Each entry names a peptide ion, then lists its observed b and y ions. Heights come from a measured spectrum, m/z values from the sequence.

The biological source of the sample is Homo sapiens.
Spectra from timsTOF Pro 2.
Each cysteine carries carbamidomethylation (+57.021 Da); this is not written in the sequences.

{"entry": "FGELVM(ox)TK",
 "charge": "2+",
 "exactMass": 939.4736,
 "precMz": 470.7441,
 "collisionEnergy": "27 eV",
 "productMz": [248.160, 334.140, 395.196, 447.224, 494.264, 607.348, 736.391, 793.412, 794.375],
 "intensity": [25, 34, 45, 33, 56, 33, 65, 100, 18],
 "assignment": ["y2", "b3", "y3", "b4", "y4", "y5", "y6", "y7", "b7"]}

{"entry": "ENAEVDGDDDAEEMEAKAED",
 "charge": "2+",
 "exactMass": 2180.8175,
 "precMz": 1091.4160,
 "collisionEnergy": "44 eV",
 "productMz": [444.173, 462.219, 533.257, 543.241, 658.268, 662.299, 715.289, 793.340, 830.316, 922.382, 945.343, 1051.425, 1060.370, 1122.462, 1131.407, 1237.489, 1260.450, 1352.516, 1389.492, 1520.533, 1524.564, 1649.576],
 "intensity": [82, 60, 65, 60, 83, 50, 47, 62, 45, 48, 100, 23, 25, 61, 33, 38, 58, 62, 36, 41, 39, 32],
 "assignment": ["b4", "y4", "y5", "b5", "b6", "y6", "b7", "y7", "b8", "y8", "b9", "y9", "b10", "y10", "b11", "y11", "b12", "y12", "b13", "b14", "y14", "b15"]}

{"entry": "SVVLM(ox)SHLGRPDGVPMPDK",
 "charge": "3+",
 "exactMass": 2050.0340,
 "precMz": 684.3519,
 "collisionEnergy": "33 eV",
 "productMz": [359.193, 546.296, 548.800, 584.793, 709.864, 732.885, 753.380, 826.898, 883.440, 955.455],
 "intensity": [57, 62, 71, 82, 100, 94, 52, 48, 66, 52],
 "assignment": ["y3", "b5", "b10 2+", "y11 2+", "y13 2+", "b14 2+", "y14 2+", "y15 2+", "y16 2+", "y9"]}

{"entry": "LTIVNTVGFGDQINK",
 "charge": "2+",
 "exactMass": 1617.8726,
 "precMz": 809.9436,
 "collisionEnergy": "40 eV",
 "productMz": [261.156, 328.223, 427.292, 502.298, 541.334, 674.347, 798.472, 821.415, 878.437, 945.540, 977.505, 1078.553, 1192.596, 1291.664],
 "intensity": [73, 17, 66, 100, 89, 66, 49, 51, 51, 30, 58, 91, 98, 23],
 "assignment": ["y2", "b3", "b4", "y4", "b5", "y6", "b8", "y7", "y8", "b9", "y9", "y10", "y11", "y12"]}

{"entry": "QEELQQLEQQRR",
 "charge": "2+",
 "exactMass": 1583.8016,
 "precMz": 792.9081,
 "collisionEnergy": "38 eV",
 "productMz": [587.337, 716.380, 756.352, 957.522, 998.479, 1198.665, 1410.697],
 "intensity": [92, 93, 53, 70, 100, 32, 77],
 "assignment": ["y4", "y5", "b6", "y7", "b8", "y9", "b11"]}

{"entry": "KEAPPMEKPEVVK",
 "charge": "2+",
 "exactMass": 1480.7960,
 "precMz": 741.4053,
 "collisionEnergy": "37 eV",
 "productMz": [258.145, 329.182, 571.345, 654.328, 699.440, 783.371, 828.483, 911.466, 959.523, 1056.576, 1153.629, 1224.666, 1236.629],
 "intensity": [59, 100, 62, 68, 61, 53, 73, 60, 42, 27, 51, 63, 69],
 "assignment": ["b2", "b3", "y5", "b6", "y6", "b7", "y7", "b8", "y8", "y9", "y10", "y11", "b11"]}